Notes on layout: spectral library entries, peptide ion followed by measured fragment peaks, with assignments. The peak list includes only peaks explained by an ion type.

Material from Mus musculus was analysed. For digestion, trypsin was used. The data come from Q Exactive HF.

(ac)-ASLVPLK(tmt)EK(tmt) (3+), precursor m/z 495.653
173.129 <0.116> <int(SL-CO)>
183.077 <0.157> <b2-H2O>
183.113 <0.094> <int(SL-H2O)>
201.087 <0.244> <b2>
201.123 <0.093> <int(SL)>
230.170 <0.783> <intact tag>
286.176 <0.147> <a3>
296.160 <0.307> <b3-H2O>
314.171 <0.189> <b3>
376.276 <1.000> <y1>
431.792 <0.105> <y3²⁺>
487.307 <0.164> <y2-H2O>
488.334 <0.227> <y4²⁺>
505.319 <0.568> <y2>
536.861 <0.742> <y5²⁺>
568.401 <0.042> <int(PLK(tmt))>
697.445 <0.044> <int(PLK(tmt)E)>
Confidence: secure